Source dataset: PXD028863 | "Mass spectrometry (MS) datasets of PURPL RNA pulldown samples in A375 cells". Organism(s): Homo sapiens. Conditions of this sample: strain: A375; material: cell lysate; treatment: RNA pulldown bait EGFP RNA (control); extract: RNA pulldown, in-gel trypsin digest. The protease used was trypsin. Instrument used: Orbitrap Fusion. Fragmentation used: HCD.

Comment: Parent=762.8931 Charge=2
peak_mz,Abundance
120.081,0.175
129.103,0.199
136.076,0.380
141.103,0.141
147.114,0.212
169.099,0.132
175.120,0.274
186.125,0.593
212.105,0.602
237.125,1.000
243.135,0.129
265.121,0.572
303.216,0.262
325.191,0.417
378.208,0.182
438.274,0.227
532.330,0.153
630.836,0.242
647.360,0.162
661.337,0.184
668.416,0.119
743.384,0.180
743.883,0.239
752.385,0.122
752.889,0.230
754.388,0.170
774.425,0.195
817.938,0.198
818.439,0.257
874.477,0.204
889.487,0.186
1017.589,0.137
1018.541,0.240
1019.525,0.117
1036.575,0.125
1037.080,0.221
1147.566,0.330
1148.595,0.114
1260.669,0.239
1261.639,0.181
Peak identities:
y1-H2O+ 129.103
imm. Y 136.076
y1+ 147.114
a2+ 237.125
b2+ 265.121
b3+ 378.208
y4+ 532.330
y10++ 630.836
y5+ 647.360
parent-NH3++ 754.388
y7+ 889.487
y8+ 1018.541
y9+ 1147.566
y10+ 1260.669
Hits: {"TYLEEELDKWAK": 0.99}
Mods: none; Error: +13.7 ppm; Share of listed intensity explained: 42%; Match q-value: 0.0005; From protein: Kynureninase (KYNU, Q16719); Organism: Homo sapiens; Neutral mass: 1523.772 Da